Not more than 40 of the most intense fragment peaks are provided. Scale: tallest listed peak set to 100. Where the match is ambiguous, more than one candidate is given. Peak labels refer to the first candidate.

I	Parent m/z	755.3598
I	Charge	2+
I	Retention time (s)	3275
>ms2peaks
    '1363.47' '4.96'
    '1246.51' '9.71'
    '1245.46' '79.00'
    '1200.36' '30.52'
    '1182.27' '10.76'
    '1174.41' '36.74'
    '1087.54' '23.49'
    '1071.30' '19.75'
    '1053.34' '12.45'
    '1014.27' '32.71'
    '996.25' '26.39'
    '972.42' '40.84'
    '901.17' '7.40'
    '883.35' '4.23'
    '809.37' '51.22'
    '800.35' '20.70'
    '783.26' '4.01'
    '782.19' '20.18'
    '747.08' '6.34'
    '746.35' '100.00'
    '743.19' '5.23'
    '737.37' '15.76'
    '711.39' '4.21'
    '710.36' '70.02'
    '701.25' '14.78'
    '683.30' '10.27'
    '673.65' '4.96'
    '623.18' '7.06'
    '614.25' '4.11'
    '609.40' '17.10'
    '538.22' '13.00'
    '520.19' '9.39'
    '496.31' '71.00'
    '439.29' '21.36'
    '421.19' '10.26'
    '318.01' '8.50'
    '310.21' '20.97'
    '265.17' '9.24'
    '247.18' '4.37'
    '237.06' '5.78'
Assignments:
| m/z | ion |
|---|---|
| 310.21 | y2+ +YK |
| 439.29 | y3+ +E |
| 496.31 | y4+ +G |
| 609.40 | y5+ +L |
| 710.36 | y6+ +T |
| 809.37 | y7+ +V |
| 972.42 | y8+ +Y |
| 1087.54 | y9+ +D |
| 1174.41 | y10+ +S |
| 1245.46 | y11+ +A |
| 623.18 | y11++ |
| 265.17 | b2+ +YT |
| 538.22 | b5+ +ASD |
| 701.25 | b6+ +Y |
| 800.35 | b7+ +V |
| 901.17 | b8+ +T |
| 1014.27 | b9+ +L |
| 1071.30 | b10+ +G |
| 1200.36 | b11+ +E |
| 1363.47 | b12+ +Y |
| 421.19 | y3-H2O+ |
| 614.25 | y11-H2O++ |
| 247.18 | b2-H2O+ |
| 318.01 | b3-H2O+ |
| 520.19 | b5-H2O+ |
| 683.30 | b6-H2O+ |
| 782.19 | b7-H2O+ |
| 883.35 | b8-H2O+ |
| 996.25 | b9-H2O+ |
| 1053.34 | b10-H2O+ |
| 237.06 | a2+ |
| 746.35 | precursor-H2O++ |
| 711.39 | y6+ 13C |
| 783.26 | b7-H2O+ 13C |
| 1246.51 | y11+ 13C |
Interpretation: YTASDYVTLGEYK [0.99]
Modified residues: none; Chemical formula: C69H100N14O24; Matched intensity: 95%; Backbone bonds with an ion: 11 of 12; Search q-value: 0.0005; Organism: Butyrivibrio fibrisolvens; Stretches of unproven order: Y1-T2

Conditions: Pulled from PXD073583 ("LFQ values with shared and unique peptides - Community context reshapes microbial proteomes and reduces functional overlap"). Sample conditions: medium: YCFA medium. The enzyme used for digestion was trypsin. How were the ions fragmented? By CID. The fragment scans are low resolution (about ±0.5 m/z).